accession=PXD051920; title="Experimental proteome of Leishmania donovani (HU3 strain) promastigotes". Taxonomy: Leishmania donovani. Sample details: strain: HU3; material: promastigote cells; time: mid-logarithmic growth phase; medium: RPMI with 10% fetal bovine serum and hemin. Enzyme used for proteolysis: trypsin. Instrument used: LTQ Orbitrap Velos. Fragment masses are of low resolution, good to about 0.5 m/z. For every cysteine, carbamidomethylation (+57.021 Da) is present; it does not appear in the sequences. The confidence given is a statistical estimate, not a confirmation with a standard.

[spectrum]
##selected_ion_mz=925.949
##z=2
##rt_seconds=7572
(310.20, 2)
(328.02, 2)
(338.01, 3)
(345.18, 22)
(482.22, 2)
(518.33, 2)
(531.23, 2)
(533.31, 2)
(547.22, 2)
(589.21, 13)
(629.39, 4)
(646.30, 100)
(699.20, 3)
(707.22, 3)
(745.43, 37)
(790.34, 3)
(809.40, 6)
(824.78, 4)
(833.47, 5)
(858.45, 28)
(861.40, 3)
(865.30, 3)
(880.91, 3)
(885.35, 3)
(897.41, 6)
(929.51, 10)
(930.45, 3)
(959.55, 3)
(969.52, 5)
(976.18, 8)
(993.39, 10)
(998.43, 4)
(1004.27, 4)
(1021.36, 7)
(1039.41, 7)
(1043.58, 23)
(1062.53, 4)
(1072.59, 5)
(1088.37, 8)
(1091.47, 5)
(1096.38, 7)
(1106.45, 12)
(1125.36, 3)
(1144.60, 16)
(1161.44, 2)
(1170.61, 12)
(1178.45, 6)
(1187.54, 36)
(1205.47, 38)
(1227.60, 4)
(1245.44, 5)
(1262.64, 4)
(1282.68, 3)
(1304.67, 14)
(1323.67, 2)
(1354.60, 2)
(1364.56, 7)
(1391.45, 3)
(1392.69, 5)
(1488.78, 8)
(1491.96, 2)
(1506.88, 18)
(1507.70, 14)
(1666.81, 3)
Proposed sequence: ALCDSCTNALVGPFPTK (0.99)
Modifications: only the fixed ones
Calculated mass: 1849.8703 Da
Bonds covered: 10 of 16
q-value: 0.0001
Precursor neutral mass: 1849.883 Da
Labelled peaks: b3 or y3 345.18 | b5 547.22 | y5 589.21 | y6-NH3 629.39 | y6 646.30 | b6 707.22 | y7 745.43 | b7-H2O 790.34 | y8 858.45 | y9 929.51 | y9 isotope 930.45 | b9 993.39 | y10 1043.58 | b10-H2O 1088.37 | b10 1106.45 | y11 1144.60 | b11-H2O 1187.54 | b11 1205.47 | b12-NH3 1245.44 | b12 1262.64 | y12 1304.67 | y14 1506.88 | y14 isotope 1507.70 | y15 1666.81